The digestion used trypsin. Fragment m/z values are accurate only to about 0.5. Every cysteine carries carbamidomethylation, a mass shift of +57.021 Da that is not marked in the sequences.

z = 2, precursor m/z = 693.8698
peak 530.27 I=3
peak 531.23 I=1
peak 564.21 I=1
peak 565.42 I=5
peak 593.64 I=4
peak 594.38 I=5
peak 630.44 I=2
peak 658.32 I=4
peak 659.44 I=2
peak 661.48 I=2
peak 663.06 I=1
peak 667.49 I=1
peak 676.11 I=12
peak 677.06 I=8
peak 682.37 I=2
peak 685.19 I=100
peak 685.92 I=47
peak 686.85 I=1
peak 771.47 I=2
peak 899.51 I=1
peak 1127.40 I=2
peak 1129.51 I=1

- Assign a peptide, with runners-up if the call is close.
  QETEQLKNQIR
Confidence: 0.99

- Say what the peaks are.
  530.27 y4 | 658.32 y5 | 565.42 y9^2 | 685.19 precursor-18^2 | 531.23 y4 13C

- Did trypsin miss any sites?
  Yes, 1: after K7.

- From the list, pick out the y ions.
  y4, y5 and y9.

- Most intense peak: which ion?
  m/z 685.19: precursor-18^2, the whole peptide after loss of water.

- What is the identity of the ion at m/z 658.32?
  That peak, m/z 658.32, is y5: the last 5 residues (KNQIR), charge 1+.